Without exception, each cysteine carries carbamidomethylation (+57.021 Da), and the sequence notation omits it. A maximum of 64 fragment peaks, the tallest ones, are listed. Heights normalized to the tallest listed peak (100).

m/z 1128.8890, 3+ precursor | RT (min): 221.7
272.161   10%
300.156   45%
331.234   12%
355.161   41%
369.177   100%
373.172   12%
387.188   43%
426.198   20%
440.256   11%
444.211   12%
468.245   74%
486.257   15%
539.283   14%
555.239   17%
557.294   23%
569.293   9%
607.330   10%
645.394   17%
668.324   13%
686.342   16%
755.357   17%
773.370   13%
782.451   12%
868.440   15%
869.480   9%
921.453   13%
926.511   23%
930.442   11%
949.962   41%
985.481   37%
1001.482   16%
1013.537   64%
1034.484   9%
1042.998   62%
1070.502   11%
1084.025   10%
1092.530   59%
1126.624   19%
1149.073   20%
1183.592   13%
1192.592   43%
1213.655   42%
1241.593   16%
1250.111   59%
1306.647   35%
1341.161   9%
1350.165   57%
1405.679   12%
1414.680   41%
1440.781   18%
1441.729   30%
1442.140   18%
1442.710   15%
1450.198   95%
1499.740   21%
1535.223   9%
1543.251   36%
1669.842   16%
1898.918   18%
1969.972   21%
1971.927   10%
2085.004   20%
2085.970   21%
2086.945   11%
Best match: DAISVAESLDSLVDAGGDNDNLSISGSHSNLIAK (confidence 99%)
Mods: none
Monoisotopic mass: 3383.6329 Da
Precursor error: +3.6 ppm
Intensity explained: 85%
Backbone bonds with an ion: 24 of 33
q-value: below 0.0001
Observed mass: 3383.645 Da
Peak identities: {"272.161": "a(3)", "300.156": "b(3)", "331.234": "y(3)", "369.177": "b(4)-H2O", "387.188": "b(4)", "468.245": "b(5)-H2O", "486.257": "b(5)", "539.283": "b(6)-H2O", "557.294": "b(6)", "607.330": "y(12)++", "645.394": "y(6)", "668.324": "b(7)-H2O", "686.342": "b(7)", "755.357": "b(8)-H2O", "773.370": "b(8)", "782.451": "y(7)", "868.440": "b(9)-H2O", "869.480": "y(8)", "921.453": "y(18)++", "926.511": "y(9)", "949.962": "y(19)++", "985.481": "y(20)++", "1001.482": "b(10)", "1013.537": "y(10)", "1034.484": "y(21)-NH3++", "1042.998": "y(21)++", "1070.502": "b(11)-H2O", "1084.025": "y(22)-NH3++", "1092.530": "y(22)++", "1126.624": "y(11)", "1149.073": "y(23)++", "1183.592": "b(12)-H2O", "1192.592": "y(24)++", "1213.655": "y(12)", "1241.593": "y(25)-NH3++", "1250.111": "y(25)++", "1306.647": "y(26)++", "1341.161": "y(27)-H2O++", "1350.165": "y(27)++", "1405.679": "y(28)-H2O++", "1414.680": "y(28)++", "1440.781": "y(14)", "1450.198": "y(29)++", "1499.740": "y(30)++", "1543.251": "y(31)++", "1669.842": "y(16)", "1898.918": "y(19)", "1969.972": "y(20)", "2085.004": "y(21)"}

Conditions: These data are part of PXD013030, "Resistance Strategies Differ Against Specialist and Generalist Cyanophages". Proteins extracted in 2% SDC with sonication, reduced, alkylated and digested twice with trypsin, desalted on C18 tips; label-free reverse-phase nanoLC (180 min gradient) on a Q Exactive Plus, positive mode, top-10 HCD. Sample details: organism: Synechococcus; treatment: cyanophage infection. The sample was digested using trypsin. Fragmentation type: HCD.